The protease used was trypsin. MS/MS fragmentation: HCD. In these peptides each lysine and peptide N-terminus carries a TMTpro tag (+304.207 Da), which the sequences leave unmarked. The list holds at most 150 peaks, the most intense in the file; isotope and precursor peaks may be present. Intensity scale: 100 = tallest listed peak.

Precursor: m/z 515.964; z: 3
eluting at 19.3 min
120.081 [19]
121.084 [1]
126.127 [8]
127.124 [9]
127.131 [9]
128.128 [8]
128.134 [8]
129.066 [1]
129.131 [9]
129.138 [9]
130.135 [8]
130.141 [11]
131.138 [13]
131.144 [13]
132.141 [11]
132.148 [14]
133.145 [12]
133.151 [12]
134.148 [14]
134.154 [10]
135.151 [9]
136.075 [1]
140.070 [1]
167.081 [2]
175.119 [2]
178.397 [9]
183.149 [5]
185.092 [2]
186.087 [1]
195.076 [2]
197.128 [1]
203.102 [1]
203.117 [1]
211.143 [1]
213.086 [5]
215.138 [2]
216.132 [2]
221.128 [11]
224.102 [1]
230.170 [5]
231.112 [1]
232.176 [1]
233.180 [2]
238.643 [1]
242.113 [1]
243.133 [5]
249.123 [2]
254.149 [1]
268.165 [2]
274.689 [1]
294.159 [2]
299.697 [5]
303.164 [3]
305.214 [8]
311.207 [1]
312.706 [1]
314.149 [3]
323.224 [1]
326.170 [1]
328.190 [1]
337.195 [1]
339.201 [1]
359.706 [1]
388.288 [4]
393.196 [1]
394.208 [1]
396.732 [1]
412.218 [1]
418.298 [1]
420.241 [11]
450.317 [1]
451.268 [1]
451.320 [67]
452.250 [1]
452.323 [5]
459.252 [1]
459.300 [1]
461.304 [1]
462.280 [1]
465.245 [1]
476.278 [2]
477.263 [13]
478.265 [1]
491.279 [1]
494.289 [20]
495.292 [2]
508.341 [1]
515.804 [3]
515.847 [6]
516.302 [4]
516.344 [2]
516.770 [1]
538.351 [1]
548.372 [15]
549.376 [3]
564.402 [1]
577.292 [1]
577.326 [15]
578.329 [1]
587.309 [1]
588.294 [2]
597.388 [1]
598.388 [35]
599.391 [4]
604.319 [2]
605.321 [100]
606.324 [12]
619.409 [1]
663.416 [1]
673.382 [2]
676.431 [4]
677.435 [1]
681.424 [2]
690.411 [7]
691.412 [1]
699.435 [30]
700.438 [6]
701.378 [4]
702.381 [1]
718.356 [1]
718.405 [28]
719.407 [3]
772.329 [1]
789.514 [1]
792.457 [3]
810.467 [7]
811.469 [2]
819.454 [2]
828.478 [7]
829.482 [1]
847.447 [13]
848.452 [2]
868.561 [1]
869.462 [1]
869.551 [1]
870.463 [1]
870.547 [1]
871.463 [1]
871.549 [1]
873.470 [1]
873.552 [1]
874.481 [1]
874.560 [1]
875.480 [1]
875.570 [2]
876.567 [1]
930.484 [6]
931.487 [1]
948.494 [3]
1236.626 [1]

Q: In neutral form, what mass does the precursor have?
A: 1544.870 Da, which is the difference m/z − 1.00728 multiplied by 3.

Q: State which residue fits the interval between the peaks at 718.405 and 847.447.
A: The interval measures 129.042 and matches glutamate (E), residue mass 129.043.

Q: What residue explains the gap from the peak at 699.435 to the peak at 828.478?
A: Between the peaks lies a gap of 129.043, matching glutamate (E), for which the residue mass is 129.043.

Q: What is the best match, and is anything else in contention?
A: DGQLETFK - 0.99

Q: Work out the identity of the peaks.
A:
y1: 451.320
y2: 598.388
y2^2+: 299.697
y3: 699.435
y4: 828.478
b1: 420.241
b2: 477.263
b3: 605.321
b4: 718.405
b5: 847.447
b6: 948.494
y3-18: 681.424
y4-18: 810.467
y5-18^2+: 462.280
b2-18: 459.252
b3-18: 587.309
b3-17: 588.294
b4-17: 701.378
b6-18: 930.484
a3: 577.326
a4: 690.411
a5: 819.454
internal GQ: 186.087
internal LE-28: 215.138
internal TF-28: 221.128
internal TF-18: 231.112
internal LE: 243.133
internal TF: 249.123
imm(F): 120.081
cleaved tag: 305.214
reporter ion: 126.127
reporter ion: 127.124
reporter ion: 127.131
reporter ion: 128.128
reporter ion: 128.134
reporter ion: 129.131
reporter ion: 129.138
reporter ion: 130.135
reporter ion: 130.141
reporter ion: 131.138
reporter ion: 131.144
reporter ion: 132.141
reporter ion: 132.148
reporter ion: 133.145
reporter ion: 133.151
reporter ion: 134.148
reporter ion: 134.154
reporter ion: 135.151
imm(F) isotope: 121.084
y1 isotope: 452.323
b2 isotope: 478.265
a3 isotope: 578.329
y2 isotope: 599.391
b3 isotope: 606.324
a4 isotope: 691.412
y3 isotope: 700.438
b4-17 isotope: 702.381
b4 isotope: 719.407
y4-18 isotope: 811.469
y4 isotope: 829.482
b5 isotope: 848.452
b6-18 isotope: 931.487